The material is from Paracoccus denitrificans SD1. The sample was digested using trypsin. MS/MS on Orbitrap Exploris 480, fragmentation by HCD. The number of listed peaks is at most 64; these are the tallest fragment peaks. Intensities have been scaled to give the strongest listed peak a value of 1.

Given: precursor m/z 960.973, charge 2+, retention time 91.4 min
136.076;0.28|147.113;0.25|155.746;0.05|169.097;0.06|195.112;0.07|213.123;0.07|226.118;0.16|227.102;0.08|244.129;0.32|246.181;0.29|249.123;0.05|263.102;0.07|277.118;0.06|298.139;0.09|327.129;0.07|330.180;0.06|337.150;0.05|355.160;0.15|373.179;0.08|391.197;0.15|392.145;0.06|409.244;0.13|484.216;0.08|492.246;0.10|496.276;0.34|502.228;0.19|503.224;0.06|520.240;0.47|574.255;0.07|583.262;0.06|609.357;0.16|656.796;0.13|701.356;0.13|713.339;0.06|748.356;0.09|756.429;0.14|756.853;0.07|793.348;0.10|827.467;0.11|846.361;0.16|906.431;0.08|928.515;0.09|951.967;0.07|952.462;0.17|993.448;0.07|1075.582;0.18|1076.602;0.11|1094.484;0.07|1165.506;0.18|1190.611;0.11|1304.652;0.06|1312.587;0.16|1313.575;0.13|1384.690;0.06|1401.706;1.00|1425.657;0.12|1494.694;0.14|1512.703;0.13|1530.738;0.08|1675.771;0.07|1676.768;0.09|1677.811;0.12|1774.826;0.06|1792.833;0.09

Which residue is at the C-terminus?
K, lysine.

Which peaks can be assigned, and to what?
| m/z | ion |
|---|---|
| 136.076 | Y immonium |
| 147.113 | y1 |
| 226.118 | b2-H2O |
| 227.102 | b2-NH3 |
| 244.129 | b2 |
| 246.181 | y2 |
| 249.123 | internal-FT |
| 263.102 | internal-DF |
| 277.118 | internal-FE |
| 327.129 | internal-PND |
| 391.197 | b3 |
| 392.145 | internal-DFE |
| 409.244 | y3 |
| 492.246 | a4 |
| 496.276 | y4 |
| 502.228 | b4-H2O |
| 520.240 | b4 |
| 574.255 | b10-H2O++ |
| 583.262 | b10++ |
| 609.357 | y5 |
| 656.796 | b11++ |
| 701.356 | y12++ |
| 713.339 | b12++ |
| 756.429 | y6 |
| 756.853 | b13++ |
| 827.467 | y7 |
| 846.361 | b7 |
| 928.515 | y8 |
| 951.967 | precursor-H2O++ |
| 952.462 | precursor-NH3++ |
| 1075.582 | y9 |
| 1094.484 | b9 |
| 1165.506 | b10 |
| 1190.611 | y10 |
| 1304.652 | y11 |
| 1312.587 | b11 |
| 1384.690 | y12-NH3 |
| 1401.706 | y12 |
| 1425.657 | b12 |
| 1494.694 | b13-H2O |
| 1512.703 | b13 |
| 1530.738 | y13 |
| 1675.771 | b14 |
| 1676.768 | b14 iso1 |
| 1677.811 | y14 |
| 1774.826 | b15 |
| 1792.833 | y15 |

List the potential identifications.
KDFEPNDFTAFISYVK, very high